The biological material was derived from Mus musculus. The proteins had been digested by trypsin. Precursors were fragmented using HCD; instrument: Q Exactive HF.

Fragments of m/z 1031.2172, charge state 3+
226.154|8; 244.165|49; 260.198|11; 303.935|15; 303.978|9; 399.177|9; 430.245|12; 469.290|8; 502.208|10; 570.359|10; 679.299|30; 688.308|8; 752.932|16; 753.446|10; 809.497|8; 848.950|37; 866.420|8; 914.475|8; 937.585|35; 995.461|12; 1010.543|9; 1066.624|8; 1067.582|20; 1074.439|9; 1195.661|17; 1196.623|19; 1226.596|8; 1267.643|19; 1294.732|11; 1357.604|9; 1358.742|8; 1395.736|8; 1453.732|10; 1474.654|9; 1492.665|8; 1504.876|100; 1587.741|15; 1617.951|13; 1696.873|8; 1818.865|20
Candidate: NFHGQC[+57.0215]SATASLTVLPLVEEPPREVVLK, probability 0.90
Modified residues: carbamidomethylation on C6
Chemical formula: C137H223N37O42S
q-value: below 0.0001
Protein match: Titin (Ttn, A2ASS6)
Location: 34999-35026
Precursor neutral mass: 3090.630 Da
Residues the ladder does not order: N1-H3, G4-T9, S11-T13, P16-L17, P21-V26, L27-K28
What each peak is: 260.198: y2 | 399.177: b3 | 469.290: y8++ | 502.208: b9++ | 570.359: y5-NH3 | 679.299: b13-H2O++ | 688.308: b13++ | 752.932: y13++ | 809.497: y14++ | 937.585: y8 | 1066.624: y9 | 1074.439: b10 | 1195.661: y10 | 1294.732: y11 | 1357.604: b13-H2O | 1474.654: b14 | 1504.876: y13 | 1587.741: b15 | 1617.951: y14